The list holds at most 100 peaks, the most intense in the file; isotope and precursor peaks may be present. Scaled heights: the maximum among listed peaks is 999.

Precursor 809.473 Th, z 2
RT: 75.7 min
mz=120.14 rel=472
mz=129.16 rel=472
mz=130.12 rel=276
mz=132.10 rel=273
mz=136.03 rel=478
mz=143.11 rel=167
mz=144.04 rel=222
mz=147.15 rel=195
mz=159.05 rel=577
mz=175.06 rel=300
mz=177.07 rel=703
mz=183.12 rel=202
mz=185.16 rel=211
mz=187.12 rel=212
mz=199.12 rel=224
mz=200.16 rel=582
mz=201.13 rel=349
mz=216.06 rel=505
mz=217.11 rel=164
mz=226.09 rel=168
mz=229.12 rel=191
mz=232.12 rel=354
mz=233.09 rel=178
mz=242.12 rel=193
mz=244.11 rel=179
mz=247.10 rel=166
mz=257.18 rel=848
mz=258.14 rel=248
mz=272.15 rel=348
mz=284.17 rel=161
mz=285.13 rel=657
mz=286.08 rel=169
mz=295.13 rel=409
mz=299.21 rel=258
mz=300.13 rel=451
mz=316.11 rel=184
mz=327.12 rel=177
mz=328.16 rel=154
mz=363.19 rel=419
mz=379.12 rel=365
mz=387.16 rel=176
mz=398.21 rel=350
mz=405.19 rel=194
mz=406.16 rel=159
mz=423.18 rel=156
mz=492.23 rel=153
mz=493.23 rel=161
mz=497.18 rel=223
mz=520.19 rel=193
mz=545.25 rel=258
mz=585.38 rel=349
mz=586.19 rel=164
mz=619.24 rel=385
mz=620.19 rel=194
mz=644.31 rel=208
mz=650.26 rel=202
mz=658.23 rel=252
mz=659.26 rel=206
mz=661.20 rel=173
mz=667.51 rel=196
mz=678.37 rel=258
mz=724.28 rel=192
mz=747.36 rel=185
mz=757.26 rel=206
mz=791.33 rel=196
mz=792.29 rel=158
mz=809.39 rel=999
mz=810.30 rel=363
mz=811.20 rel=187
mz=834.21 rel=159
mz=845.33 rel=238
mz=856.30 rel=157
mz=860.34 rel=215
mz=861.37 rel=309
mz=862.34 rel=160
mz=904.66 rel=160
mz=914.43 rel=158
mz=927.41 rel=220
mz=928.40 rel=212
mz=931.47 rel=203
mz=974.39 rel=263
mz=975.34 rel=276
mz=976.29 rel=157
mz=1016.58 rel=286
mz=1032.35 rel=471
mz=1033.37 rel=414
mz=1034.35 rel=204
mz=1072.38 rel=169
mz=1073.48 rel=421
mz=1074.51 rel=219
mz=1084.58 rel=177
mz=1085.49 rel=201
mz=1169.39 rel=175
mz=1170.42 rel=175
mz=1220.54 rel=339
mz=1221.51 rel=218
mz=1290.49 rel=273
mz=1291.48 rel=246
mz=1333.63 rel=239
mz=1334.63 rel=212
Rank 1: [Carbamidomethyl]-NILFVINKPEVFK
Match probability: 85%
Also possible: other (confidence 15%)
Modified residues: carbamidomethylation on the N-terminus
Calculated mass: 1616.9290 Da
Explained intensity: 25%
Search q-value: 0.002
Protein: NAC-A/B domain-containing protein (A0A913XP15)
Residues whose order the peaks leave open: N1-I2, P9-F12
Peak identities: F immonium (120.14) | a1 (144.04) | y1 (147.15) | a2 (257.18) | b2 (285.13) | b3 (398.21) | b4 (545.25) | y5 (619.24) | y5 isotope (620.19) | b5 (644.31) | y11(2+) (667.51) | y6 (747.36) | b6 (757.26) | y7 (861.37) | y7 isotope (862.34) | y8 (974.39) | y9 (1073.48) | y9 isotope (1074.51) | y10 (1220.54) | y10 isotope (1221.51) | y11 (1333.63) | y11 isotope (1334.63)

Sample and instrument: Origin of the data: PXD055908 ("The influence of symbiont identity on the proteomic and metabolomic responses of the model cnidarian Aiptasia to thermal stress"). Sample origin: Exaiptasia diaphana. Conditions of this sample: material: host tissue fraction (symbionts removed). Digestion of the proteins employed trypsin. Mass spectrometer Orbitrap Fusion Lumos, fragmentation HCD. MS2 resolution: low (0.5 m/z tolerance).